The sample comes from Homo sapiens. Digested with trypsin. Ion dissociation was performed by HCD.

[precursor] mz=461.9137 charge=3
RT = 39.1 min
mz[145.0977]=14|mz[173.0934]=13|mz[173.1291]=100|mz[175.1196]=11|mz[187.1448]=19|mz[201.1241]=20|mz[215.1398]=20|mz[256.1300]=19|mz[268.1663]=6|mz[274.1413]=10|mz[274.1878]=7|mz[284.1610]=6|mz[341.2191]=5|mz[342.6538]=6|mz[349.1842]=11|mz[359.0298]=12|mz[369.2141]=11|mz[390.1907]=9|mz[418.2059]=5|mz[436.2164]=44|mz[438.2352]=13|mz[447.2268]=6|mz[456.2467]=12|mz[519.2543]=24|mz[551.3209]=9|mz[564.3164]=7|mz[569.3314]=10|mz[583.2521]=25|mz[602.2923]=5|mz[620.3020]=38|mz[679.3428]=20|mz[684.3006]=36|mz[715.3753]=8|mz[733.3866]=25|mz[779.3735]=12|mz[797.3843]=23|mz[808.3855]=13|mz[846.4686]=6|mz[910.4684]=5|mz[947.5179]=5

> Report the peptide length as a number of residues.
It contains 13 residues.

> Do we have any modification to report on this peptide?
Reportable modification: yes; oxidation on M9.

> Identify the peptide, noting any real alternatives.
SLTATILTM[Oxidation]SSSR
Assignment confidence: very high

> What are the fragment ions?
145.0977,internal TA-CO
173.0934,internal TA
173.1291,a2
175.1196,y1
187.1448,internal LT-CO
201.1241,b2
215.1398,internal LT
256.1300,internal TAT-H2O
274.1413,internal TAT
284.1610,b3-H2O
342.6538,y6^2+
349.1842,y3
390.1907,y7-H2O^2+
418.2059,y4-H2O
436.2164,y4
447.2268,y8-NH3^2+
456.2467,b5-H2O
519.2543,y5-CH4SO
569.3314,b6-H2O
583.2521,y5
620.3020,y6-CH4SO
684.3006,y6
733.3866,y7-CH4SO
779.3735,y7-H2O
797.3843,y7
846.4686,y8-CH4SO
910.4684,y8
947.5179,y9-CH4SO

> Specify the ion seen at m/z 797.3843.
What appears at m/z 797.3843 is y7, namely the last 7 residues (LTMSSSR), charge 1+.

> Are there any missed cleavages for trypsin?
Zero.

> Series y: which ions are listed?
y1, y3, y4, y5, y6, y7 and y8.